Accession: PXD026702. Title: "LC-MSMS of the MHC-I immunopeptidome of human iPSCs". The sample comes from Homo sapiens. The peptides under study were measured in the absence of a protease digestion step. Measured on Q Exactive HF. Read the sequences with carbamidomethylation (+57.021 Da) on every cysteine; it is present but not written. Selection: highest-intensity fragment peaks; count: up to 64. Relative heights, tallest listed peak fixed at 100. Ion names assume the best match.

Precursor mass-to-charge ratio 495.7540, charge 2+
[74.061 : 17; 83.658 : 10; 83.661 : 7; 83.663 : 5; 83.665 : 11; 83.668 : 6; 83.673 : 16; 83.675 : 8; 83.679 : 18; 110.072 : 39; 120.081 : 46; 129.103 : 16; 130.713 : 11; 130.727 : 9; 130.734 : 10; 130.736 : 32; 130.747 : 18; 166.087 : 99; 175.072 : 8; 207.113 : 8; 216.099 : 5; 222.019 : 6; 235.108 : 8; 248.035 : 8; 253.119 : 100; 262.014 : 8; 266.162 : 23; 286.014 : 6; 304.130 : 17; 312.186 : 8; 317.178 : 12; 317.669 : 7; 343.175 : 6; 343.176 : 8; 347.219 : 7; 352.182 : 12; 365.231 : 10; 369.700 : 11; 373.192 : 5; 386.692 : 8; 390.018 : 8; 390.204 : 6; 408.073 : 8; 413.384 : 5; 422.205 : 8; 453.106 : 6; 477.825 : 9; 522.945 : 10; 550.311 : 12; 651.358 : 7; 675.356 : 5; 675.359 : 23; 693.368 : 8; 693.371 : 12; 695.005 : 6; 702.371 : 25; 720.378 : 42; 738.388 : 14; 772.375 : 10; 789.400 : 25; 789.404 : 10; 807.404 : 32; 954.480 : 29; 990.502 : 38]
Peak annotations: y1 +F (166.09), y2 +S (253.12), b2 +HK (266.16), b3 +V (365.23), b5 +AN (550.31), b6 +T (651.36), b7 +S (738.39), b7^2+ (369.70), y2-H2O (235.11), b3-H2O (347.22), b6-H2O^2+ (317.18), b6-NH3^2+ (317.67), b7-H2O (720.38), parent (990.50), SS internal (175.07), NT internal (216.10), immonium T (74.06), immonium H (110.07), immonium F (120.08)
Possible identities:
* HKVANTSSF (confidence 0.99)
Formula: C43H67N13O14
Calculated monoisotopic mass: 989.4930 Da
Bonds covered: 6 of 8
Organism: Homo sapiens
Measured neutral mass: 989.493 Da